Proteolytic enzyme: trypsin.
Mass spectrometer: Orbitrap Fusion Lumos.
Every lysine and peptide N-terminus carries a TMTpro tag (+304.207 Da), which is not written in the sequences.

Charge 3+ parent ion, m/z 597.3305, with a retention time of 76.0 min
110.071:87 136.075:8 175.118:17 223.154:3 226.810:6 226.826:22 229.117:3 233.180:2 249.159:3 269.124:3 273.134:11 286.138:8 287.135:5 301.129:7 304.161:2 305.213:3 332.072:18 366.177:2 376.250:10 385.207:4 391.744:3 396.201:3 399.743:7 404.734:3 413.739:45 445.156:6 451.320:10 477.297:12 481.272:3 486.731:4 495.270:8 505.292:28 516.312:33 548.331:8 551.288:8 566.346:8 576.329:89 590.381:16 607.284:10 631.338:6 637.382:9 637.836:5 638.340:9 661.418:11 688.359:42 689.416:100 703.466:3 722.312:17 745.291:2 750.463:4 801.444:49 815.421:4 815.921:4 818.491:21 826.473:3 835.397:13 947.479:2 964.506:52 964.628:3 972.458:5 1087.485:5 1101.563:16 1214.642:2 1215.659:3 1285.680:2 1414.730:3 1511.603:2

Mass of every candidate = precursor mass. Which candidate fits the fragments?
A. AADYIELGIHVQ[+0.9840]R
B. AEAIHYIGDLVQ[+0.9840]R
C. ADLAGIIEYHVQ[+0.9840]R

Answer B: AEAIHYIGDLVQ[+0.9840]R. Matched fragment ions of the b and y series: 4 for A, 20 for B and 4 for C.

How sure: 99%
Matched peaks:
m/z 110.071: imm. H
m/z 136.075: imm. Y
m/z 175.118: y1
m/z 229.117: internal DL
m/z 273.134: internal HY-CO
m/z 286.138: internal IGD
m/z 287.135: y2-NH3
m/z 301.129: internal HY
m/z 304.161: y2
m/z 305.213: cleaved tag
m/z 376.250: b1
m/z 385.207: internal GDLV
m/z 404.734: b5-H2O 2+
m/z 413.739: b5 2+
m/z 477.297: a2
m/z 495.270: b6 2+
m/z 505.292: b2
m/z 516.312: y4
m/z 548.331: a3
m/z 551.288: y9 2+
m/z 576.329: b3
m/z 631.338: y5
m/z 637.836: b9 2+
m/z 661.418: a4
m/z 688.359: y6
m/z 689.416: b4
m/z 801.444: y7
m/z 826.473: b5
m/z 947.479: y8-NH3
m/z 964.506: y8
m/z 1101.563: y9
m/z 1214.642: y10
m/z 1285.680: y11
m/z 1414.730: y12